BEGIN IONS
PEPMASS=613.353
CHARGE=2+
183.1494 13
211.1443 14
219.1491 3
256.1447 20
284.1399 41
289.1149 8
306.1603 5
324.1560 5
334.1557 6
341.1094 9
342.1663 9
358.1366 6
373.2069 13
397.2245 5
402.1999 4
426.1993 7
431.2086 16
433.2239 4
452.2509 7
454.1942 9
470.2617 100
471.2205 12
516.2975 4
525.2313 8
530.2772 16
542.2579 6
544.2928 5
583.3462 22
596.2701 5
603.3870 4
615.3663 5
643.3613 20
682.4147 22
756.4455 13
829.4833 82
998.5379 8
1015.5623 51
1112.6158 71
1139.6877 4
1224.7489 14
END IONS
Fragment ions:
| m/z | ion |
|---|---|
| 373.21 | y3 +PEK |
| 470.26 | y4 +P |
| 583.35 | y5 +L |
| 682.41 | y6 +V |
| 829.48 | y7 +F |
| 1015.56 | y8 +W |
| 1112.62 | y9 +P |
| 211.14 | b2 +IP |
| 397.22 | b3 +W |
| 544.29 | b4 +F |
| 643.36 | b5 +V |
| 756.45 | b6 +L |
| 452.25 | y4-H2O |
| 998.54 | y8-NH3 |
| 183.15 | a2 |
| 516.30 | a4 |
| 615.37 | a5 |
| 256.14 | internal PW-CO |
| 284.14 | internal PW |
| 306.16 | internal WF-CO |
| 324.16 | internal PPE |
| 334.16 | internal WF |
| 431.21 | internal PWF |
| 433.22 | internal WFV |
| 530.28 | internal PWFV |
ID: IPWFVLPPEK
Confidence in the match: almost certain, 99%
Chemical formula: C63H92N12O13; Theoretical neutral mass: 1224.6907 Da; Share of listed intensity explained: 84%; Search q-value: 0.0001; Protein match: Nucleolar GTP-binding protein 2 (NOG2, P53742); Location: 462-471; Species: Saccharomyces cerevisiae; Order not shown by the fragments: P8-K10

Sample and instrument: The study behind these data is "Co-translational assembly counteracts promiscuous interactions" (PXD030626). Sample from Saccharomyces cerevisiae. The protease used was trypsin. Mass spectrometer: Orbitrap Fusion Lumos. These are deconvoluted peaks, so an ion of higher charge, the precursor included, can appear at its 1+ m/z.